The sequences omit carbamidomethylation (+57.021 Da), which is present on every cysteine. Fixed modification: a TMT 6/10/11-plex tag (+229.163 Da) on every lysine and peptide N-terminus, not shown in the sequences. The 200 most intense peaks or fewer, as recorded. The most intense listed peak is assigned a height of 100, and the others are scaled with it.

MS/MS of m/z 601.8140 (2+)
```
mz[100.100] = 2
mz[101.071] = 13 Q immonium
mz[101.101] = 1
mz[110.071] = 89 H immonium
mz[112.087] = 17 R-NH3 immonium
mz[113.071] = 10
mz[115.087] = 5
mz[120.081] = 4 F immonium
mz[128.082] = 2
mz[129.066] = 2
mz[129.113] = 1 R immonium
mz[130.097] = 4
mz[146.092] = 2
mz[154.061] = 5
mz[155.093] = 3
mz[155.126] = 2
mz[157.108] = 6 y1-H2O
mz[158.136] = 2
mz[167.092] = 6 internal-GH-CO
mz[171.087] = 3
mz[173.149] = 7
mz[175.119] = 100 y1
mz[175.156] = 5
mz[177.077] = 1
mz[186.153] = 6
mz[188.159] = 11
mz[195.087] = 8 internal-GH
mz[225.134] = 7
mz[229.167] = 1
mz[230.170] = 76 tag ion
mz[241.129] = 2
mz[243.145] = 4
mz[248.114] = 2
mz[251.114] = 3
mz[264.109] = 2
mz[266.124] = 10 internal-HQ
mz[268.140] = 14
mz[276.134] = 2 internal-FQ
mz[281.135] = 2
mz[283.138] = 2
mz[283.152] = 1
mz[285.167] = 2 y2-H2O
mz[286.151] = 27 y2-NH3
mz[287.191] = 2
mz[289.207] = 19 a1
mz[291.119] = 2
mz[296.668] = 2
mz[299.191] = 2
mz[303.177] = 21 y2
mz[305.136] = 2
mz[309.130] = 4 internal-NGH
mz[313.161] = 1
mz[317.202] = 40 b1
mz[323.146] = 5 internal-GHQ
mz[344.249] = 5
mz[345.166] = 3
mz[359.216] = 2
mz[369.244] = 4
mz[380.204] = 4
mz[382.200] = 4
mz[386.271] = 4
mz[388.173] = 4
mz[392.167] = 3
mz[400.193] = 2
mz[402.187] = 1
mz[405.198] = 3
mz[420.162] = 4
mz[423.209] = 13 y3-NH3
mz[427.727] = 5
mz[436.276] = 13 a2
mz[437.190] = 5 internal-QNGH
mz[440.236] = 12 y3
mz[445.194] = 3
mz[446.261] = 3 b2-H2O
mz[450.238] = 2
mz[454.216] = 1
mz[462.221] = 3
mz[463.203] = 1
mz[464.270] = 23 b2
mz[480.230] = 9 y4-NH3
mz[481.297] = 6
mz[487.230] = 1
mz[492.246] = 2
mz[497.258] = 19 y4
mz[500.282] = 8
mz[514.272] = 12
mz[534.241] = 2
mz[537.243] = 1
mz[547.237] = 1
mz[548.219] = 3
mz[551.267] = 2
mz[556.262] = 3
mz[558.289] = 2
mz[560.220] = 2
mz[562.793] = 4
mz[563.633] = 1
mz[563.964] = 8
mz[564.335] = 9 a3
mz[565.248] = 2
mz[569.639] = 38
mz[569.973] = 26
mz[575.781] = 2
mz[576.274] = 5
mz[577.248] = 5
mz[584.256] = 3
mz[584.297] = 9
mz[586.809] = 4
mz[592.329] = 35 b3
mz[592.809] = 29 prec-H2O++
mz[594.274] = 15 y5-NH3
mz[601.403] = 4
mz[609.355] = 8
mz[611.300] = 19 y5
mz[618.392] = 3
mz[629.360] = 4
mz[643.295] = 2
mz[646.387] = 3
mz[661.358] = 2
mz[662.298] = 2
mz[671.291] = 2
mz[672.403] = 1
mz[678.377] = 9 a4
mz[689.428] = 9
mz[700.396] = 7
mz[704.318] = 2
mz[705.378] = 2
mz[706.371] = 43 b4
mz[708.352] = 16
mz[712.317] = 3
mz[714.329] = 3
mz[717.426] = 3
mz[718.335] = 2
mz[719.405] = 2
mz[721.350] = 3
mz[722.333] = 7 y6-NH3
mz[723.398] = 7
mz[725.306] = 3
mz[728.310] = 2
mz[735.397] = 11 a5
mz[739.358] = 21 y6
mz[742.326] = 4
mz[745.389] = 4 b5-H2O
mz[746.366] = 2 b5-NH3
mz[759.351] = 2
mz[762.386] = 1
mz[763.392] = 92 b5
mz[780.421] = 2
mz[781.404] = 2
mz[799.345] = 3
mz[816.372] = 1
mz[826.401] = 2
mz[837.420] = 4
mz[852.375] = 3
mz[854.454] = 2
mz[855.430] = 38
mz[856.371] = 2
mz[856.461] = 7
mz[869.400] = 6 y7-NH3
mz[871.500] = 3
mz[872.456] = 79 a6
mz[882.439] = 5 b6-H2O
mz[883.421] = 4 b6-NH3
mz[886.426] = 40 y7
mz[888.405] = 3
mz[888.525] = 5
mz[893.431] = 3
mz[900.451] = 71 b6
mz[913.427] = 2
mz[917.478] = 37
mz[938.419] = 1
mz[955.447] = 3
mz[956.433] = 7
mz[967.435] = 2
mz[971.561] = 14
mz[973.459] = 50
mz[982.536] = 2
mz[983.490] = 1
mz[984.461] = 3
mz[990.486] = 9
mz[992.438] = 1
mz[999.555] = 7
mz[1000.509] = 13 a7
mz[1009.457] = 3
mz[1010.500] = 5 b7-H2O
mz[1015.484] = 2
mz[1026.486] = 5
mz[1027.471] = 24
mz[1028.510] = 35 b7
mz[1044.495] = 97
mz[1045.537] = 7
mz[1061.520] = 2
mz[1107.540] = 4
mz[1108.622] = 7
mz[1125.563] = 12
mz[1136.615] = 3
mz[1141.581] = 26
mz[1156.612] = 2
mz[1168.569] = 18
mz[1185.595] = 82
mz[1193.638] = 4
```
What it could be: {"SFQNGHQR": "high"}
Modified residues: only the fixed ones; Formula: C48[13C]4H80N17[15N]O15; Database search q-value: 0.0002; Source protein: Xanthine phosphoribosyltransferase (xpt, Q99WJ1); Location: 157-164; Residues whose order the peaks leave open: none

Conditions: The material is from Staphylococcus aureus. Sample conditions: tmt mix: ticagrelor doses and temperatures (2D thermal proteome profiling). Digestion protease: trypsin. These spectra were measured on Q Exactive.